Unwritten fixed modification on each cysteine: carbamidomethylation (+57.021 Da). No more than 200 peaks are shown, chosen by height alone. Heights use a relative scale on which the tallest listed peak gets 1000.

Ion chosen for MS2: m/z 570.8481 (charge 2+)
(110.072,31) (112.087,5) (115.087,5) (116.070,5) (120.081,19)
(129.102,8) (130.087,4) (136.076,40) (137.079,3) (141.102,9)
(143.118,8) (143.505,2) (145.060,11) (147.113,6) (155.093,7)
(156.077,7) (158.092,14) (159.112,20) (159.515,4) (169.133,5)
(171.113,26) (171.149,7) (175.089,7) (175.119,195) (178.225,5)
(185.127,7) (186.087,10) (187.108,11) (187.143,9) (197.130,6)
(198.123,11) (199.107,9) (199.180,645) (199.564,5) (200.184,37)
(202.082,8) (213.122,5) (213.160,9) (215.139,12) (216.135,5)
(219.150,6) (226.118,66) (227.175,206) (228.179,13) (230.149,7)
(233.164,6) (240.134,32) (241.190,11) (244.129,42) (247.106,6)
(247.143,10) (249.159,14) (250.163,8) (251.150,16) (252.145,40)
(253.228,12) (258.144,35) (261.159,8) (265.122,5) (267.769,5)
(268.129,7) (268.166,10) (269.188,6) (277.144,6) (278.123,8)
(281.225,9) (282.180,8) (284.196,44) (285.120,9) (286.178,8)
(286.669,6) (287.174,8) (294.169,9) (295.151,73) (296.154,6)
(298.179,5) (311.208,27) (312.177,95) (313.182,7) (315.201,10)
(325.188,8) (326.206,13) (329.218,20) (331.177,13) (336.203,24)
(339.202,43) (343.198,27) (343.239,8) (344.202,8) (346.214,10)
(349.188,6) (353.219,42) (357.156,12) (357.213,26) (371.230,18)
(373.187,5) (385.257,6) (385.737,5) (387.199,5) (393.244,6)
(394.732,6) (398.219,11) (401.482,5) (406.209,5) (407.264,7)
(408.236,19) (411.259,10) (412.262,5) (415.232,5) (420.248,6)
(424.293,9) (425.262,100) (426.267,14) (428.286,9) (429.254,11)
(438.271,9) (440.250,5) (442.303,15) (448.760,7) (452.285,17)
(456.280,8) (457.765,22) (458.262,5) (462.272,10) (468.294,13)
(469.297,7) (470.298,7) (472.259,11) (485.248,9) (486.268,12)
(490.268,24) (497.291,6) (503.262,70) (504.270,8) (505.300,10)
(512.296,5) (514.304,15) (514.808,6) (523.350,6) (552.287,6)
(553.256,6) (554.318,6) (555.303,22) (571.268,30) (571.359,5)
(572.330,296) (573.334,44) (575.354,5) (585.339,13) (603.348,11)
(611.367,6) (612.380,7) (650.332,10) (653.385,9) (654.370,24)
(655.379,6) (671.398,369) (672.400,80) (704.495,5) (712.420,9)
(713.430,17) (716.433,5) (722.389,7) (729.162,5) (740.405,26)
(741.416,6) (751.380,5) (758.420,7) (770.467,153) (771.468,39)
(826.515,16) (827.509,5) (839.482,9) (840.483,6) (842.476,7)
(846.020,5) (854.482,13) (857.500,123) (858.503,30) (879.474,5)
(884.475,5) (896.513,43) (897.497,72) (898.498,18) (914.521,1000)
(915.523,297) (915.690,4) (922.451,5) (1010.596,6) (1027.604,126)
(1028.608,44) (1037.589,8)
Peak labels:
| m/z | ion |
|---|---|
| 914.521 | y8 |
| 199.180 | a2 |
| 671.398 | y5 |
| 915.523 | y8 iso1 |
| 227.175 | b2 |
| 175.119 | y1 |
| 770.467 | y6 |
| 1027.604 | y9 |
| 857.500 | y7 |
| 425.262 | y3 |
| 312.177 | y2 |
| 672.400 | y5 iso1 |
| 295.151 | y2-NH3 |
| 897.497 | y8-NH3 |
| 226.118 | int(GSV-H2O) |
| 1028.608 | y9 iso1 |
| 284.196 | b3 |
| 896.513 | y8-H2O |
| 353.219 | b4-H2O |
| 244.129 | int(GSV) |
| 771.468 | y6 iso1 |
| 200.184 | a2 iso1 |
| 258.144 | int(LGS) |
| 240.134 | int(LGS-H2O) |
| 110.072 | imm. H |
| 858.503 | y7 iso1 |
| 343.198 | int(GSVV) |
| 357.213 | int(LGSV) |
| 171.113 | int(LG) |
| 654.370 | y5-NH3 |
| 336.203 | y5++ |
| 555.303 | y4-NH3 |
| 457.765 | y8++ |
| 159.112 | int(SV-CO) |
| 408.236 | y3-NH3 |
| 120.081 | imm. F |
| 898.498 | y8-NH3 iso1 |
| 371.230 | b4 |
| 452.285 | b5-H2O |
| 251.150 | int(IH) |
| 442.303 | a5 |
| 514.304 | y9++ |
| 426.267 | y3 iso1 |
| 158.092 | y1-NH3 |
| 228.179 | b2 iso1 |
| 145.060 | int(GS) |
| 398.219 | int(FIH) |
| 429.254 | y7++ |
| 187.108 | int(SV) |
| 505.300 | y9-H2O++ |
| 346.214 | int(VVF) |
| 268.166 | int(SVV-H2O) |
| 247.143 | int(VF) |
| 839.482 | y7-H2O |
| 294.169 | y2-H2O |
| 143.118 | int(LG-CO) |
| 344.202 | int(GSVV) iso1 |
| 286.178 | int(SVV) |
| 261.159 | int(FI) |
| 470.298 | b5 |
| 448.760 | y8-H2O++ |
| 313.182 | y2 iso1 |
| 554.318 | y4-H2O |
| 219.150 | int(VF-CO) |
| 420.248 | y7-H2O++ |
| 840.483 | y7-H2O iso1 |
| 514.808 | y9++ iso1 |
| 296.154 | y2-NH3 iso1 |
| 655.379 | y5-NH3 iso1 |
| 233.164 | int(FI-CO) |
| 458.262 | y8++ iso1 |
| 716.433 | b7 |
| 385.737 | y6++ |
| 112.087 | imm. R-NH3 |
Call: LLGSVVFIHR (99%)
Elemental formula: C54H89N15O12 | Calculated monoisotopic mass: 1139.6815 Da | Precursor mass error: +0.1 ppm | Order taken from the database: V6-F7

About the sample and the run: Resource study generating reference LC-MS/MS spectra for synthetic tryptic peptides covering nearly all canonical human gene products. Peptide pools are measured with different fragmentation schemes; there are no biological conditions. Conditions of this sample: run type: standard. These are HCD spectra. These are synthetic peptides, not a digest.